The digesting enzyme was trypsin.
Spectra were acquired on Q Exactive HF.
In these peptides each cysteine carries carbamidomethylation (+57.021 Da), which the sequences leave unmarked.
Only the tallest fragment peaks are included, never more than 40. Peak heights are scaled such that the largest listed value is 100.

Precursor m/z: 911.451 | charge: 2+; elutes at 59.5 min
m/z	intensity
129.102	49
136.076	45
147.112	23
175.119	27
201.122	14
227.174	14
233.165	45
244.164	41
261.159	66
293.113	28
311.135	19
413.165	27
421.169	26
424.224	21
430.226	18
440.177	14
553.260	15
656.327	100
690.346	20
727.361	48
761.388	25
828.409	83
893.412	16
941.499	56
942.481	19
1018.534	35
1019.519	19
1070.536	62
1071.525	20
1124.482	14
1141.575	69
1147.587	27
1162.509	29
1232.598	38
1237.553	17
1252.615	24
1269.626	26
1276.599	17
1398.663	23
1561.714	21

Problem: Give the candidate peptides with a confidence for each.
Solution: IFYEQAEITAPEGEPK
Confidence in the match: confident

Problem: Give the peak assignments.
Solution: 129.102 y1-H2O; 136.076 immonium Y; 147.112 y1; 233.165 a2; 244.164 y2; 261.159 b2; 293.113 int. YE; 413.165 int. PEGE; 421.169 int. YEQ; 424.224 b3; 430.226 y4; 440.177 int. FYE; 553.260 b4; 656.327 y6; 727.361 y7; 828.409 y8; 941.499 y9; 1070.536 y10; 1141.575 y11; 1252.615 y12-NH3; 1269.626 y12; 1398.663 y13; 1561.714 y14

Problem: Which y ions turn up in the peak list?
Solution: y1, y2, y4, y6, y7, y8, y9, y10, y11, y12, y13 and y14.